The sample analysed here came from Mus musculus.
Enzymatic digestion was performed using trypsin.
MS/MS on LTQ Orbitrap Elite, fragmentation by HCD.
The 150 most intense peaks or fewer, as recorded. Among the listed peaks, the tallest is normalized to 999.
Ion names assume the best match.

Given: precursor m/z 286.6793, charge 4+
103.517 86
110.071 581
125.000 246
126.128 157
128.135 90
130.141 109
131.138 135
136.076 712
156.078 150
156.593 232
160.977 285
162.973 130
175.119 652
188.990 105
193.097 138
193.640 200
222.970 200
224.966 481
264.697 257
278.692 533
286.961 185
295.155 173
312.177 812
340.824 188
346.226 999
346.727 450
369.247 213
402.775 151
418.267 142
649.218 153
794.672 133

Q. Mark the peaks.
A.
mz,ion
175.119,y1
312.177,y2
156.593,y2^2
193.640,b1^2
278.692,b3^2
295.155,y2-NH3
110.071,imm. H
136.076,imm. Y
126.128,reporter
128.135,reporter
130.141,reporter
131.138,reporter

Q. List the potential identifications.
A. (tmt)-RLGYIHR (0.98)

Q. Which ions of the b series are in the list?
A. b1 and b3.

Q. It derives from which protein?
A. ATP-dependent RNA helicase A (Dhx9, O70133), residues 901 to 907.

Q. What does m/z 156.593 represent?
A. The identity of the m/z 156.593 peak is y2^2: the last 2 residues (HR), charge 2+.

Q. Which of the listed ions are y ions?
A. y1 and y2.